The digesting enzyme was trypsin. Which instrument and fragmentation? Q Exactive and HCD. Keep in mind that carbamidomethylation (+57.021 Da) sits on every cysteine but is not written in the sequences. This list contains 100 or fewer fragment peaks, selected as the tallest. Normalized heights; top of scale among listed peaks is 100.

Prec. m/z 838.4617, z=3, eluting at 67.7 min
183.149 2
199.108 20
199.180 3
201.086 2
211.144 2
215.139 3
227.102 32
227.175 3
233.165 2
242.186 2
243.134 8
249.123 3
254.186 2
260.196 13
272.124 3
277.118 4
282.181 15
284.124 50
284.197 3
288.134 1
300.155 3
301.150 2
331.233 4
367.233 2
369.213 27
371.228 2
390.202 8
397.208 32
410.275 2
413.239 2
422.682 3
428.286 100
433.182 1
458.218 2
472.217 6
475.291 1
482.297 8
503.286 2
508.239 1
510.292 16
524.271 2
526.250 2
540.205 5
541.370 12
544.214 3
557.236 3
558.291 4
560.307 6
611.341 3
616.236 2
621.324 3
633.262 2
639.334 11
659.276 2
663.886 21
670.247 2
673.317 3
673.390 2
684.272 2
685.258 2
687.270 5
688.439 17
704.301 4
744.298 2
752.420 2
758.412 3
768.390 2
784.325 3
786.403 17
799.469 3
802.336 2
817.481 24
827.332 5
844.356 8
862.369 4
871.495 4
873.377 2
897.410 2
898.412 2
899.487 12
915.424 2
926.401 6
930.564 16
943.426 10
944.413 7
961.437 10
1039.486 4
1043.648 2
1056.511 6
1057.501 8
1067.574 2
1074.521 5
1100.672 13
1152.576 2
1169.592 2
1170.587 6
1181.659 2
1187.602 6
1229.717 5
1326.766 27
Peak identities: 183.149 [IP-CO internal]; 199.108 [PE-CO internal]; 199.180 [LI-CO internal]; 201.086 [AE internal]; 211.144 [IP internal]; 215.139 [IE-CO internal]; 227.102 [PE internal]; 227.175 [LI internal]; 242.186 [y2-H2O]; 243.134 [IE internal]; 249.123 [EF-CO internal]; 260.196 [y2]; 272.124 [b3]; 277.118 [EF internal]; 282.181 [IPA internal]; 284.124 [PEG internal]; 284.197 [GLI internal]; 300.155 [EGL internal]; 331.233 [y3]; 371.228 [GTVL internal]; 390.202 [IEF internal]; 397.208 [IPEG internal]; 410.275 [y4-H2O]; 413.239 [EGLI internal]; 428.286 [y4]; 433.182 [GNNF internal]; 503.286 [LIEF internal]; 510.292 [PEGLI internal]; 540.205 [b6-NH3]; 541.370 [y5]; 557.236 [b6]; 639.334 [PEGLIE internal]; 663.886 [y12²⁺]; 687.270 [b7-NH3]; 688.439 [y6]; 704.301 [b7]; 744.298 [b8-NH3]; 799.469 [y7-H2O]; 817.481 [y7]; 844.356 [b9-H2O]; 862.369 [b9]; 930.564 [y8]; 943.426 [b10-H2O]; 944.413 [b10-NH3]; 961.437 [b10]; 1043.648 [y9]; 1056.511 [b11-H2O]; 1057.501 [b11-NH3]; 1074.521 [b11]; 1100.672 [y10]; 1169.592 [b12-H2O]; 1170.587 [b12-NH3]; 1187.602 [b12]; 1229.717 [y11]; 1326.766 [y12]
Hits:
#1 AAEGNNFGTVLIPEGLIEFIPAIK (0.99)
Chemical formula: C117H185N27O34
Calculated monoisotopic mass: 2512.3577 Da
Backbone bonds with an ion: 17 of 23
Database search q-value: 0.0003
Order taken from the database: A1-E3, G4-N6, G8-T9, I23-K24